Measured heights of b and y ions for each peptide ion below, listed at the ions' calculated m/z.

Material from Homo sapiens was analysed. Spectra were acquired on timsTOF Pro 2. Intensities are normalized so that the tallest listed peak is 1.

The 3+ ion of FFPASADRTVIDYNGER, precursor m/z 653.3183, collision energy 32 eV
(295.14,0.27) [b2]
(304.16,0.49) [y2]
(361.18,0.53) [y3]
(475.23,0.53) [y4]
(497.24,0.42) [b9^2+]
(550.27,0.65) [b5]
(611.81,0.79) [y10^2+]
(638.29,1.00) [y5]
(704.84,0.29) [y12^2+]
(748.36,0.48) [y13^2+]
(753.32,0.44) [y6]
(783.88,0.72) [y14^2+]
(832.41,0.99) [y15^2+]
(866.40,0.13) [y7]
(965.47,0.11) [y8]
(1066.52,0.31) [y9]

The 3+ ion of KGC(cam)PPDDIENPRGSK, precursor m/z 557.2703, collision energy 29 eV
(272.66,1.00) [y5^2+]
(291.17,0.44) [y3]
(329.69,0.63) [y6^2+]
(346.15,0.43) [b3]
(385.66,0.85) [b7^2+]
(443.21,0.43) [b4]
(450.75,0.38) [y8^2+]
(508.26,0.30) [y9^2+]
(544.32,0.27) [y5]
(614.30,0.28) [y11^2+]
(655.29,0.31) [b6]
(658.36,0.67) [y6]
(662.83,0.44) [y12^2+]
(742.84,0.33) [y13^2+]
(770.31,0.48) [b7]
(771.35,0.20) [y14^2+]
(787.41,0.20) [y7]
(883.40,0.09) [b8]
(900.49,0.08) [y8]
(1012.44,0.08) [b9]
(1130.54,0.32) [y10]

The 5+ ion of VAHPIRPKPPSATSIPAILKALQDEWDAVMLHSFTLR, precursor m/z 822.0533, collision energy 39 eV
(308.17,0.63) [b3]
(380.71,0.95) [y6^2+]
(389.25,0.36) [y3]
(450.28,1.00) [b8^2+]
(498.81,0.77) [b9^2+]
(502.77,0.57) [y8^2+]
(518.31,0.33) [b5]
(536.32,0.68) [y4]
(552.31,0.51) [y9^2+]
(587.82,0.60) [y10^2+]
(590.85,0.13) [b11^2+]
(623.35,0.59) [y5]
(674.41,0.27) [b6]
(676.89,0.15) [b13^2+]
(720.41,0.96) [b14^2+]
(760.41,0.80) [y6]
(771.46,0.36) [b7]
(776.95,0.13) [b15^2+]
(860.41,0.28) [y14^2+]
(861.00,0.32) [b17^2+]
(873.49,0.68) [y7]
(899.56,0.56) [b8]
(917.54,0.41) [b18^2+]
(924.44,0.60) [y15^2+]
(974.08,0.36) [b19^2+]
(980.98,0.75) [y16^2+]
(1004.53,0.64) [y8]
(1016.50,0.15) [y17^2+]
(1073.65,0.32) [b21^2+]
(1080.55,0.36) [y18^2+]
(1103.60,0.44) [y9]
(1137.09,0.76) [y19^2+]
(1174.64,0.44) [y10]
(1251.73,0.41) [b12]
(1277.68,0.35) [y22^2+]
(1289.67,0.40) [y11]
(1377.74,0.63) [y24^2+]
(1475.75,0.15) [y12]
(1507.29,0.36) [y27^2+]

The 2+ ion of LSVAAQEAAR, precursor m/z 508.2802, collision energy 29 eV
(246.16,0.03) [y2]
(300.19,0.14) [b3]
(317.19,0.16) [y3]
(371.23,0.32) [b4]
(442.27,0.03) [b5]
(446.24,0.30) [y4]
(574.29,0.59) [y5]
(645.33,1.00) [y6]
(699.37,0.07) [b7]
(716.37,0.83) [y7]
(815.44,0.35) [y8]
(841.44,0.03) [b9]
(902.47,0.38) [y9]